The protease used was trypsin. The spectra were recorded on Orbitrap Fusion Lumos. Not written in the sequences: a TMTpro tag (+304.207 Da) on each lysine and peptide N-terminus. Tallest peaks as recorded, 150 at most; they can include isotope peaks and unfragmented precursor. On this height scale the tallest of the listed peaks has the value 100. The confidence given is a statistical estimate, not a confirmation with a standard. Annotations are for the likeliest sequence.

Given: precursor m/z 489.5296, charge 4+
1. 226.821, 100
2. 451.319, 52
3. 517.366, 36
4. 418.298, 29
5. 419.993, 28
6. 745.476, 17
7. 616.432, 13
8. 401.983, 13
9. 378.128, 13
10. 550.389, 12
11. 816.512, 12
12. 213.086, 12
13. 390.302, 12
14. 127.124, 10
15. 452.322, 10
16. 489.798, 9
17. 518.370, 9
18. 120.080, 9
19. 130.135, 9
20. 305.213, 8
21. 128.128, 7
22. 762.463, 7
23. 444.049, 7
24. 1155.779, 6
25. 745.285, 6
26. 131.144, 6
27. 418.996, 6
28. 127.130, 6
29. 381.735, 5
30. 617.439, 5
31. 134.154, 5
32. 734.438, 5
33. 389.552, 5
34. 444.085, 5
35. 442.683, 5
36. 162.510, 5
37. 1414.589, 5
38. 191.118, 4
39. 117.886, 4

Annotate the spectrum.
451.319 y1 | 550.389 y2 | 762.463 y4 | 381.735 y4++ | 418.298 b1 | 517.366 b2 | 616.432 b3 | 745.476 b4 | 816.512 b5 | 390.302 a1 | 213.086 internal DP | 378.128 internal FDD | 120.080 Imm-F | 305.213 intact tag | 127.124 tag reporter | 127.130 tag reporter | 128.128 tag reporter | 130.135 tag reporter | 131.144 tag reporter | 134.154 tag reporter | 452.322 y1 iso1 | 518.370 b2 iso1 | 617.439 b3 iso1

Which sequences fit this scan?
{"IVVEAFDDPDVK": "99%"}

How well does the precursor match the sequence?
Calculation gives m/z 489.5300, hence an error of -0.8 ppm.

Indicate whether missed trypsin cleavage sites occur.
No.